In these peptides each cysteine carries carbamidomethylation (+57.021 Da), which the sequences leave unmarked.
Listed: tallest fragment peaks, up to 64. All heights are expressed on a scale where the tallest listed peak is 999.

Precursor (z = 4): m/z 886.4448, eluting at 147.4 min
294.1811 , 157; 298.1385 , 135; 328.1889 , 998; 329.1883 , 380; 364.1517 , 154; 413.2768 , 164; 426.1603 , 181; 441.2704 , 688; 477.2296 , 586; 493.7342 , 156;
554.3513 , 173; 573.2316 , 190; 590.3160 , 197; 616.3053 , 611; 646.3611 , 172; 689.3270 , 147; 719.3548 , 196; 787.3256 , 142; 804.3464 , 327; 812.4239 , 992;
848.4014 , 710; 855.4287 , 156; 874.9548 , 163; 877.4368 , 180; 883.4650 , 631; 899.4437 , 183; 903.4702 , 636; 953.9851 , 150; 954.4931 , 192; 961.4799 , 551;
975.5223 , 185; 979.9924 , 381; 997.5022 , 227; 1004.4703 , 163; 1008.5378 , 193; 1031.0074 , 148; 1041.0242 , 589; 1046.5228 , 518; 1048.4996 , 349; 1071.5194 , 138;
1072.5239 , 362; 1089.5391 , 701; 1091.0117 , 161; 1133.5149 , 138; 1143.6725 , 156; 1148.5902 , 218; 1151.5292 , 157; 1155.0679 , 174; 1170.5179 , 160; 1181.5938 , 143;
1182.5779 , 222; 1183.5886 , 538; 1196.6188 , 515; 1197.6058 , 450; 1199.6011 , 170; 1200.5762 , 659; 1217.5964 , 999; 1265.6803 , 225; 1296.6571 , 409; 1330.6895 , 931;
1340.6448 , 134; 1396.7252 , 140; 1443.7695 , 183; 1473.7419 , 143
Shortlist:
  QQADFVDLSFPTISSTGPNGAIIHYAPVPETNR | near certain, 99%
Modified residues: none
Calculated monoisotopic mass: 3541.7478 Da
Explained intensity: 40%
Bonds covered: 16 of 32
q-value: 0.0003
Source protein: Xaa-Pro aminopeptidase 1 (Xpnpep1, Q6P1B1)
Residues: 372-404
Protein's organism: Mus musculus
Measured neutral mass: 3541.750 Da
Stretches of unproven order: Q1-A3, D4-V6, L8-S9, P11-I13, P18-I22, P27-V28, P29-R33
Assigned peaks:
mz,ion
616.3053,y5+
812.4239,y7+
883.4650,y8+
1046.5228,y9+
1183.5886,y10+
1296.6571,y11+
874.9548,y16++
903.4702,y17++
953.9851,y18++
997.5022,y19++
1041.0242,y20++
1196.6188,y23++
1072.5239,y30+++
689.3270,b6+
804.3464,b7+
1004.4703,b9+
1151.5292,b10+
426.1603,b4-NH3+
573.2316,b5-NH3+
787.3256,b7-NH3+
899.4437,b8-H2O+
1133.5149,b10-H2O+
1181.5938,precursor+++
294.1811,int PVP
954.4931,y18++ 13C

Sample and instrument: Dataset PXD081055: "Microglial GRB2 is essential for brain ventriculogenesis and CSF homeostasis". Derived from Mus musculus. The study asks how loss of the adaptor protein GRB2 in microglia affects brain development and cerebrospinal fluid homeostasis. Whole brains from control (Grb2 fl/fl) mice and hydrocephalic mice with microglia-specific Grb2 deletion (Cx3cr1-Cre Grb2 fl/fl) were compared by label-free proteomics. Sample conditions: material: whole brain; genotype: wild type (Grb2 fl/fl control). The protease here was trypsin. Fragment spectra were generated by HCD and measured on Q Exactive Plus.